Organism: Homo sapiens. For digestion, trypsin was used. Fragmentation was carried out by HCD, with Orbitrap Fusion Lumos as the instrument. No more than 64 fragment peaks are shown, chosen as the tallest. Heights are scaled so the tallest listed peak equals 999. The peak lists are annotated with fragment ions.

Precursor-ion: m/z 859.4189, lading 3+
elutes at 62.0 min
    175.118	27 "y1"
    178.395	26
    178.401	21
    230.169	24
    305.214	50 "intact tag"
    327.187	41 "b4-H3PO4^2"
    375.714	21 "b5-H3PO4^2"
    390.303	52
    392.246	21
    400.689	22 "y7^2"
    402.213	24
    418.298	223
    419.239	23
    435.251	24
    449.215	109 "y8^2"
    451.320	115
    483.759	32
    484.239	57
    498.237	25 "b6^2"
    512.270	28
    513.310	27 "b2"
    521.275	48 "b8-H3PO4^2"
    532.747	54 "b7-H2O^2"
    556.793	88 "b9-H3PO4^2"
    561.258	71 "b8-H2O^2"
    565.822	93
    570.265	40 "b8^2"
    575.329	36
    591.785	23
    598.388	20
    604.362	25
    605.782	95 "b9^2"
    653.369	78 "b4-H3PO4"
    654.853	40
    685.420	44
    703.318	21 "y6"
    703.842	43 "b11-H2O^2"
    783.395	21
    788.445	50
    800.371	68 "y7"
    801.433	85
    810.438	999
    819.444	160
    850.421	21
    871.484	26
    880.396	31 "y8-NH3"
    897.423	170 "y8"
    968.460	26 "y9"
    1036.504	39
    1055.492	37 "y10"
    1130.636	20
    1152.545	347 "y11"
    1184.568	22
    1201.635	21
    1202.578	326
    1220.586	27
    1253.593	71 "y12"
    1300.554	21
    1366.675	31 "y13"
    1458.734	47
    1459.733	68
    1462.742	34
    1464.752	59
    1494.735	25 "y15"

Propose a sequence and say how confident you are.
[TMTpro]-AHAS[Phospho]PFSGALTPSAPPGPEMNR (prob. 0.90)